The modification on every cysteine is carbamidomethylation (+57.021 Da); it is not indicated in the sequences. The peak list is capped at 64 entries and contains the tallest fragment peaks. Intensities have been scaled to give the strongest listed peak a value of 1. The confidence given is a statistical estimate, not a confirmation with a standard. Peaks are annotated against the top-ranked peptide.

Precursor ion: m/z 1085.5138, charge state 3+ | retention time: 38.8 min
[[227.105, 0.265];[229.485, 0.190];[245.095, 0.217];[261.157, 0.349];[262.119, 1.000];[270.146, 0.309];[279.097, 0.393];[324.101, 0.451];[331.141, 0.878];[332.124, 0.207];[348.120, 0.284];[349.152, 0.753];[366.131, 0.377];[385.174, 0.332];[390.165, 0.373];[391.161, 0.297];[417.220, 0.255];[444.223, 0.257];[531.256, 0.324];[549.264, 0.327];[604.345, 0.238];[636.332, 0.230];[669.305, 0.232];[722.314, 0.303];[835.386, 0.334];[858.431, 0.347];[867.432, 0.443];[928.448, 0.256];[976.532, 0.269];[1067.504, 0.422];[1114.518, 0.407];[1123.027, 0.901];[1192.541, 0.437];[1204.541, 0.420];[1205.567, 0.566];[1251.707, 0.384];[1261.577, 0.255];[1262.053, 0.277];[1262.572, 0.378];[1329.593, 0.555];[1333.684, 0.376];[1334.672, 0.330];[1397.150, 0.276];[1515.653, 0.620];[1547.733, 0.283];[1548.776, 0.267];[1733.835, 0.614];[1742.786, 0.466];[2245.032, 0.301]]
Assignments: int PE 227.105; b2-17 245.095; y2 261.157; b2 262.119; b3-18 331.141; b3-17 332.124; int SEM 348.120; b3 349.152; int YPE 390.165; b4-18 444.223; b5-18 531.256; b5 549.264; y6 722.314; y7 835.386; y15^2+ 928.448; y18-17^2+ 1114.518; y18^2+ 1123.027; y10 1192.541; y19^2+ 1204.541; y20^2+ 1261.577; y11 1329.593; y23^2+ 1397.150; y12 1515.653; y14 1742.786; y18 2245.032
Candidate: FNSISLANYPEYINIWHNENINSEMNK
Confidence: 0.99
Chemical formula: C145H212N38O46S
Theoretical neutral mass: 3253.5139 Da
Matched intensity: 57%
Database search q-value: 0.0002
Order taken from the database: F1-N2, L6-A7, P10-Y12, N14-I15, N18-N20, N22-M25, N26-K27

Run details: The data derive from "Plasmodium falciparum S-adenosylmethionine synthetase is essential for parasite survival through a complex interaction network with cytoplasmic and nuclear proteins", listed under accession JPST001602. Recorded for this sample: organism: Plasmodium falciparum; strain: NF54; extract: streptavidin pull-down of biotinylated proteins; method: nanoLC-MS/MS Orbitrap Exploris 480 DDA positive mode. Protein digestion was performed with trypsin. Ions fragmented via HCD.